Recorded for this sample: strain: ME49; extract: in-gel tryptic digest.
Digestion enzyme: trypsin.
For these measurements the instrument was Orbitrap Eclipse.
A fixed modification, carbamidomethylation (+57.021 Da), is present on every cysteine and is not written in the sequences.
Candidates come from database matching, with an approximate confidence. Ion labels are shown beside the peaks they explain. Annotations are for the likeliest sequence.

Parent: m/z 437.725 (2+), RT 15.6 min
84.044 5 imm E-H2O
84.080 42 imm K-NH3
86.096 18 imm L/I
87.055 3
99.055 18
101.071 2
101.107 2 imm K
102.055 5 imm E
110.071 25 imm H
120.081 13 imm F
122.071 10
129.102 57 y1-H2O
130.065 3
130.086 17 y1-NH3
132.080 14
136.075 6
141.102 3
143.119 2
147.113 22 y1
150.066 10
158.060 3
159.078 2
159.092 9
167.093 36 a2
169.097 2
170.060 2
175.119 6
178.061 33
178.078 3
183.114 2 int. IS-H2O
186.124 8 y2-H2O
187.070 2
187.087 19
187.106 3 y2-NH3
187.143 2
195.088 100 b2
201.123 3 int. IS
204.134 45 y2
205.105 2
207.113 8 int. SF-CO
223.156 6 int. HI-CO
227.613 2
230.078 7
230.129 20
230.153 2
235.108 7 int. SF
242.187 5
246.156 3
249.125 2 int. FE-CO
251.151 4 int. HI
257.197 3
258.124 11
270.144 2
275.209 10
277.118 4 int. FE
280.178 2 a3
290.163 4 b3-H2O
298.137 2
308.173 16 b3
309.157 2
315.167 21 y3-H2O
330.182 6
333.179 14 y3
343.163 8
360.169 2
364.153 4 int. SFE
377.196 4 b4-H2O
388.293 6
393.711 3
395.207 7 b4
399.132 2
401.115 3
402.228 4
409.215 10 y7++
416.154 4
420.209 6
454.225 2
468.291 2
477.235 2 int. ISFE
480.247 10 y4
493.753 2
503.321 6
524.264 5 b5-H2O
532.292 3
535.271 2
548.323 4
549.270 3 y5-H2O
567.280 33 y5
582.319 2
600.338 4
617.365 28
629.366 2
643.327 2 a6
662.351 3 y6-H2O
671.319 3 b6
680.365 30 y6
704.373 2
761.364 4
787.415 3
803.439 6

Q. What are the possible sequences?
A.
1. GHISFEGK | 99%

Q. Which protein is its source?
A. Selenide, water dikinase (TGME49_280560, A0A125YUJ3), residues 573 to 580.

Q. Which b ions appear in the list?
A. b2, b3, b4 and b6.